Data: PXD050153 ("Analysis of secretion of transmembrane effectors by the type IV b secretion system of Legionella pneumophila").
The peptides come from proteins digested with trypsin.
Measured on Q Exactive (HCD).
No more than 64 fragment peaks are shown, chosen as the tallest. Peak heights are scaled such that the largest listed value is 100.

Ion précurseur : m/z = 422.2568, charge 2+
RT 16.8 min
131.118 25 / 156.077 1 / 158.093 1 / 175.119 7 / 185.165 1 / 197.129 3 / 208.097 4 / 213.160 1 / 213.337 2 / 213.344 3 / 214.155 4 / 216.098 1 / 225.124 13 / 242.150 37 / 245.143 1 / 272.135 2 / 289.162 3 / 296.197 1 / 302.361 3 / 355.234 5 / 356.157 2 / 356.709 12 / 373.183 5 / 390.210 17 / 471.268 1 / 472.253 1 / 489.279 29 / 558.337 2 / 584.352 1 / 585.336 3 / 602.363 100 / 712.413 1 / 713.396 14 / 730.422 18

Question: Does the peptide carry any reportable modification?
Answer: Nope.

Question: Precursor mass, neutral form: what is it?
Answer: Take the m/z, subtract 1.00728, multiply what remains by 2, and you get 842.499 Da.

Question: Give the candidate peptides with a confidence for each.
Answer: IQLVTNR, secure

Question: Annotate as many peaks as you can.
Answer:
  602.363 y5
  242.150 b2
  489.279 y4
  730.422 y6
  390.210 y3
  713.396 y6-17
  225.124 b2-17
  356.709 y6-18^2
  175.119 y1
  355.234 b3
  373.183 y3-17
  214.155 a2
  585.336 y5-17
  289.162 y2
  272.135 y2-17
  712.413 y6-18
  584.352 y5-18
  213.160 internal LV
  245.143 y4^2
  216.098 internal TN
  158.093 y1-17
  472.253 y4-17
  185.165 internal LV-28
  471.268 y4-18

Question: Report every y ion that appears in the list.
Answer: y1, y2, y3, y4, y5 and y6.